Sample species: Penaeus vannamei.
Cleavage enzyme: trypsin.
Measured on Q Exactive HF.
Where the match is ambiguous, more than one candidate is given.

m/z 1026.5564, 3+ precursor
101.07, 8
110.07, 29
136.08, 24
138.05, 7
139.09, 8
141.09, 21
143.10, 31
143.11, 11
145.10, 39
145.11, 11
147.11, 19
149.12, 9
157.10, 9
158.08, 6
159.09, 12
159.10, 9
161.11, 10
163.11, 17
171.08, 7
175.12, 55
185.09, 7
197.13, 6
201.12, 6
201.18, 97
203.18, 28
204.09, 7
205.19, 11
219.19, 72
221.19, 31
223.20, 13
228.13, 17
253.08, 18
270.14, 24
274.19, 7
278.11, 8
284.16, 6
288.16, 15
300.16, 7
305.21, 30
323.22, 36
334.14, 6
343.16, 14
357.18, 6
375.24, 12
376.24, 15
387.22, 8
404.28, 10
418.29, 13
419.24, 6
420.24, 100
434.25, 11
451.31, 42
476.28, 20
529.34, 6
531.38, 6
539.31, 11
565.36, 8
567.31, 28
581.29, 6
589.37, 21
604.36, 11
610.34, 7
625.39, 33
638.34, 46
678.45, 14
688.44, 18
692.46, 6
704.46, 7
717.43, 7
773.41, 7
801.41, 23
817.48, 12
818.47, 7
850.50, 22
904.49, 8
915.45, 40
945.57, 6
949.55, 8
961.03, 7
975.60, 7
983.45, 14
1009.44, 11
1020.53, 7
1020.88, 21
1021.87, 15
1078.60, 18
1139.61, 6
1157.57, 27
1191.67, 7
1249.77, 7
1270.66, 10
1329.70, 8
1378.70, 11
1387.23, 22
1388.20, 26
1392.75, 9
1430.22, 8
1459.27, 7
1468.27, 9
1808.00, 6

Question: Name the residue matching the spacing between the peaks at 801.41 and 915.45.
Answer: The observed gap, 114.04, agrees with the residue mass of asparagine (N), 114.04.

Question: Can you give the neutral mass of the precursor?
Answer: In daltons, 3076.647, from (m/z − 1.00728) × 3.

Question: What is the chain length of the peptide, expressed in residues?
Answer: The peptide has 21 residues.

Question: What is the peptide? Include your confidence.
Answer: [iTRAQ8plex]-DFAYNIEITNNNDK[iTRAQ8plex]EVLTTVR (confidence 99%)

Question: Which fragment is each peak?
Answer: 175.12: y1; 274.19: y2; 375.24: y3; 476.28: y4; 589.37: y5; 688.44: y6; 817.48: y7; 1249.77: y8; 625.39: y8(2+); 1808.00: y13; 904.49: y13(2+); 961.03: y14(2+); 1329.70: y20(2+); 420.24: b1; 567.31: b2; 638.34: b3; 801.41: b4; 915.45: b5; 1157.57: b7; 1270.66: b8; 539.31: a2; 610.34: a3; 773.41: a4; 1020.53: precursor-H2O(3+); 1020.88: precursor-NH3(3+); 357.18: NIE internal; 136.08: imm. Y

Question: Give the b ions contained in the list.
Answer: b1, b2, b3, b4, b5, b7 and b8.

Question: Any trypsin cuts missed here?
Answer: The chain stayed uncut after K14, which makes 1.

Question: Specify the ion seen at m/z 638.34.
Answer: The signal at m/z 638.34 corresponds to b3, namely the first 3 residues (DFA), charge 1+.